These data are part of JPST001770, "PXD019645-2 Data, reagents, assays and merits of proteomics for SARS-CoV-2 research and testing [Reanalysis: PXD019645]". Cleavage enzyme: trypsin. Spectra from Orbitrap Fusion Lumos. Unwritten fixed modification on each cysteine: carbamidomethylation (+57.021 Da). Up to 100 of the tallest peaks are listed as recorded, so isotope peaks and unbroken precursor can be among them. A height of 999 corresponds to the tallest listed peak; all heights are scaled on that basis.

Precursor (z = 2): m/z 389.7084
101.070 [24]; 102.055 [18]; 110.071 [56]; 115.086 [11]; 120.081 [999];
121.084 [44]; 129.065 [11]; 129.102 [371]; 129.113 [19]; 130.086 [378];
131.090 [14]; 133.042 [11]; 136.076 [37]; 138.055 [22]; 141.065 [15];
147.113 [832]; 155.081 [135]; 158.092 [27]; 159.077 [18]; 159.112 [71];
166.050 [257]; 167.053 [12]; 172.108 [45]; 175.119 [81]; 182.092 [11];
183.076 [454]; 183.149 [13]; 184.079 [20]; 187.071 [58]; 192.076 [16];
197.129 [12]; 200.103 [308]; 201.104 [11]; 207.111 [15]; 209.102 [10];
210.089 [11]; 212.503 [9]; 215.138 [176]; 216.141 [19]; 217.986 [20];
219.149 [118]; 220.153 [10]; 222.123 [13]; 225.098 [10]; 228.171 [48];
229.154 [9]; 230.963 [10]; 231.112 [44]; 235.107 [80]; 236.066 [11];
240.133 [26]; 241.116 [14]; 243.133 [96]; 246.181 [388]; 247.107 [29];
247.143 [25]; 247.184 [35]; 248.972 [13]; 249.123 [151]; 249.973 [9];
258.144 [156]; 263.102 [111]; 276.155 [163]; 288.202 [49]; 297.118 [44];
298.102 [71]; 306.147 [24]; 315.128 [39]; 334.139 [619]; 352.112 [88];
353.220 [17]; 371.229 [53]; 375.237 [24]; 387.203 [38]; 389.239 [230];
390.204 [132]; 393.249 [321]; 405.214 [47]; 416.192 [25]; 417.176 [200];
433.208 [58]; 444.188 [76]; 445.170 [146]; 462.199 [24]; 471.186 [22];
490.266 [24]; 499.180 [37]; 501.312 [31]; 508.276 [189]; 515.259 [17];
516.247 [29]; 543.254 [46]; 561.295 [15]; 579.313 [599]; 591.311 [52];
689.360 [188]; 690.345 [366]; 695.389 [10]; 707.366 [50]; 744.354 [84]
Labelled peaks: y1 at 147.11, y2 at 246.18, y3 at 393.25, y4 at 508.28, y5 at 579.31, y6 at 707.37, b2 at 200.10, y1-H2O at 129.10, y1-NH3 at 130.09, y2-H2O at 228.17, y2-NH3 at 229.15, y3-H2O at 375.24, y4-H2O at 490.27, y6-H2O at 689.36, y6-NH3 at 690.35, b2-H2O at 182.09, b2-NH3 at 183.08, a2 at 172.11, int. AD-CO at 159.08, int. AD at 187.07, int. FV-CO at 219.15, int. DF-CO at 235.11, int. FV at 247.14, int. DF at 263.10, int. QAD at 315.13, int. ADF at 334.14, int. ADFV at 433.21, int. QADF at 462.20, imm(Q) at 101.07, imm(F) at 120.08, imm(F) iso1 at 121.08, y1-NH3 iso1 at 131.09, b2-NH3 iso1 at 184.08, b2 iso1 at 201.10, int. FV-CO iso1 at 220.15, y2 iso1 at 247.18
Best match: AQADFVK (99%)
Modified residues: none | Formula: C35H55N9O11 | Calculated monoisotopic mass: 777.4021 Da | Error: +0.2 ppm | Matched intensity: 67% | Backbone bonds with an ion: 6 of 6 | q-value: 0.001 | Order not fixed by the main ion series: none